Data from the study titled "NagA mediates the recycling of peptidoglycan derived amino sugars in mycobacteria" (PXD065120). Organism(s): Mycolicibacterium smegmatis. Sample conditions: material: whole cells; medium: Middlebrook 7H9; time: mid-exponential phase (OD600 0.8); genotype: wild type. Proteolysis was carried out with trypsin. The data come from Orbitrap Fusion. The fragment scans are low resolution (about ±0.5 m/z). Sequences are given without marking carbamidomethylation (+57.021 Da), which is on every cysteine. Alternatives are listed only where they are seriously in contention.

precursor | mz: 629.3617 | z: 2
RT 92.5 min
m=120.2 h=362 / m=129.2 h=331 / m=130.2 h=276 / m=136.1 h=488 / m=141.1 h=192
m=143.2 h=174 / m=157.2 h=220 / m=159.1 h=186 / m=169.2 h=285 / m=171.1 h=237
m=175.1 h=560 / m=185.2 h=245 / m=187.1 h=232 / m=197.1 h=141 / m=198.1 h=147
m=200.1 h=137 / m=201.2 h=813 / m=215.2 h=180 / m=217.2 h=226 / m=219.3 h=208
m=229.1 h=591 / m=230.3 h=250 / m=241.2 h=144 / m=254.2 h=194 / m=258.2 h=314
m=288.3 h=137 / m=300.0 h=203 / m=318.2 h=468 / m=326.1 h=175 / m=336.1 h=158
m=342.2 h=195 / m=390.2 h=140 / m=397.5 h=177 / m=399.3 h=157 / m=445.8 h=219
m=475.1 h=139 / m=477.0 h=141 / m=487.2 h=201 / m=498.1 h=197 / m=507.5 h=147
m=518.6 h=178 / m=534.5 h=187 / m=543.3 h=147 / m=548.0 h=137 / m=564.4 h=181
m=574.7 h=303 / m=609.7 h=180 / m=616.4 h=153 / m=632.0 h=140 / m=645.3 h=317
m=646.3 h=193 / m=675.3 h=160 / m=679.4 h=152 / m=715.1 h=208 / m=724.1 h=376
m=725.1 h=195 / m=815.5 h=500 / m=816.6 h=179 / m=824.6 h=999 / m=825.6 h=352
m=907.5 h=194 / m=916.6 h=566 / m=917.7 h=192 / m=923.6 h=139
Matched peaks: 175.1 (y1 +R), 487.2 (y4 +QLA), 645.3 (y6 +SA), 815.5 (y8 +GI), 916.6 (y9 +T), 229.1 (b2 +DL), 342.2 (b3 +L), 157.2 (y1-18), 201.2 (a2), 816.6 (y8 M+1), 917.7 (y9 M+1)
Suggested sequence: DLLTGISAQLAR, probability 99%
Modifications: none | Formula: C54H96N16O18 | Monoisotopic mass: 1256.7089 Da | Precursor error: -0.0 ppm | Explained intensity: 27% | Cleavages seen: 6 of 11 | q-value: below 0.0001 | Source protein: Transcriptional regulator, TetR family protein (MSMEG_4622, A0R147) | Species: Mycolicibacterium smegmatis | Measured neutral mass: 1256.709 Da